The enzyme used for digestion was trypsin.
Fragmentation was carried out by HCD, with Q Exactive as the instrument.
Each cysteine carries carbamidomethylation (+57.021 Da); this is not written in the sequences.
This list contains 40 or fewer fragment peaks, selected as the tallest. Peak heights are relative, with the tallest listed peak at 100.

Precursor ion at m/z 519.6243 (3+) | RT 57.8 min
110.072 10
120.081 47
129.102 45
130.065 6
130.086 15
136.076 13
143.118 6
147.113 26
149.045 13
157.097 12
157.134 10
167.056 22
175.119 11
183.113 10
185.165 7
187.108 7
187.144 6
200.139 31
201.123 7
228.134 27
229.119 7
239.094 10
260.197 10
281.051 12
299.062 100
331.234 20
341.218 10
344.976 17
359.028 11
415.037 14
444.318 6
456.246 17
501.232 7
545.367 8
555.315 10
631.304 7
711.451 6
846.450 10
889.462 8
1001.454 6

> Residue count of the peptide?
The peptide is 14 residues long.

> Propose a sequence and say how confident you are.
NLLDVLDNDTIALK
P(correct): 0.99

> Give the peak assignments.
129.10 is y_1-H2O, 130.09 is y_1-NH3, 147.11 is y_1, 200.14 is a_2, 228.13 is b_2, 260.20 is y_2, 331.23 is y_3, 341.22 is b_3, 444.32 is y_4, 456.25 is b_4, 545.37 is y_5, 555.32 is b_5, 889.46 is y_8